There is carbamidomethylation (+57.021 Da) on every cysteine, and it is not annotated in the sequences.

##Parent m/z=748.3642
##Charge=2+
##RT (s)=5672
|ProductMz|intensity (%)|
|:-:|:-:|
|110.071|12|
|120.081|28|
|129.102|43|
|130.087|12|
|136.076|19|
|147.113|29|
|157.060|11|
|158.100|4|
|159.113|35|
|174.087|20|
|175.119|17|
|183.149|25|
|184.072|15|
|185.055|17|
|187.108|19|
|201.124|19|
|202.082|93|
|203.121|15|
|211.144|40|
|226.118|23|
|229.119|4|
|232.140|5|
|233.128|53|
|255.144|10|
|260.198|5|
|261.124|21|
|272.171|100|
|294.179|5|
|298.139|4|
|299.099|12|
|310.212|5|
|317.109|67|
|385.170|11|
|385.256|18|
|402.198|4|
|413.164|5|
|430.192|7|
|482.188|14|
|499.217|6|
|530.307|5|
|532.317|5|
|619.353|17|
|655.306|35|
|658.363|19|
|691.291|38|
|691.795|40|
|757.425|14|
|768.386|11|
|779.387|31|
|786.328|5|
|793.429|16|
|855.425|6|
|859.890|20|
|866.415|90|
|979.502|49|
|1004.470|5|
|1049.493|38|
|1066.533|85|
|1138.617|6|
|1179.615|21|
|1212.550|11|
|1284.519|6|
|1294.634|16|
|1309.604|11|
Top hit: NSDLSLSCSFIPR (99%)
PTMs: only the fixed ones
Error: +0.1 ppm
Bonds covered: 11 of 12
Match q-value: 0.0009
Source protein: Calponin-homology (CH) domain-containing protein (NEMVEDRAFT_v1g239614, A7RNL3)
Organism: Nematostella vectensis
Order not shown by the fragments: N1-S2
Marked peaks:
m/z 175.119: y1
m/z 272.171: y2
m/z 385.256: y3
m/z 532.317: y4
m/z 619.353: y5
m/z 779.387: y6
m/z 866.415: y7
m/z 979.502: y8
m/z 1066.533: y9
m/z 1179.615: y10
m/z 1294.634: y11
m/z 202.082: b2
m/z 317.109: b3
m/z 430.192: b4
m/z 255.144: y2-NH3
m/z 184.072: b2-H2O
m/z 185.055: b2-NH3
m/z 299.099: b3-H2O
m/z 413.164: b4-NH3
m/z 499.217: b5-H2O
m/z 174.087: a2
m/z 402.198: a4
m/z 183.149: internal IP-CO
m/z 201.124: internal LS
m/z 211.144: internal IP
m/z 229.119: internal DL
m/z 120.081: immonium F

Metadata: The biological material was derived from Nematostella vectensis. Protease used: trypsin. Instrument used: Q Exactive. Fragmentation used: HCD.